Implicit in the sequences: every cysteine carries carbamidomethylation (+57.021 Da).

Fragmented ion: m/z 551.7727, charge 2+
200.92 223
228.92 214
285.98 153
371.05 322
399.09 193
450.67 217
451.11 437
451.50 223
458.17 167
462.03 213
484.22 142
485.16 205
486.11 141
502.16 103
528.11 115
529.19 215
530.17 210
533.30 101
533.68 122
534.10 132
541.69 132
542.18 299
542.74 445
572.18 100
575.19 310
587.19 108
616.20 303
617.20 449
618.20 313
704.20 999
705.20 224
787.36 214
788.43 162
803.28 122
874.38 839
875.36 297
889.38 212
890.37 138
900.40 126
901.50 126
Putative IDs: {"VEGIELDDGR": "confident, 99%"}
Modifications: none; Elemental formula: C45H75N13O19; Mass error: +0.6 ppm; Matched intensity: 42%; Cleavages seen: 6 of 9; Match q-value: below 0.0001; Neutral mass: 1101.531 Da
Ion assignments:
m/z 228.92: b(2)
m/z 285.98: b(3)
m/z 399.09: b(4)
m/z 462.03: y(4)
m/z 502.16: y(9)(2+)
m/z 528.11: b(5)
m/z 542.74: prec-H2O(2+)
m/z 575.19: y(5)
m/z 704.20: y(6)
m/z 705.20: y(6) 13C
m/z 874.38: y(8)
m/z 875.36: y(8) 13C

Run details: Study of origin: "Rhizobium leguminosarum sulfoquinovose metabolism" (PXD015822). The sample is from Rhizobium cf. leguminosarum. Sample conditions: material: whole cell lysate; treatment: sulfoquinovose. Cleaved with trypsin. Mass spectrometer: LTQ Orbitrap Elite. Fragmentation method: CID. Expect fragment mass errors of up to 0.5 m/z.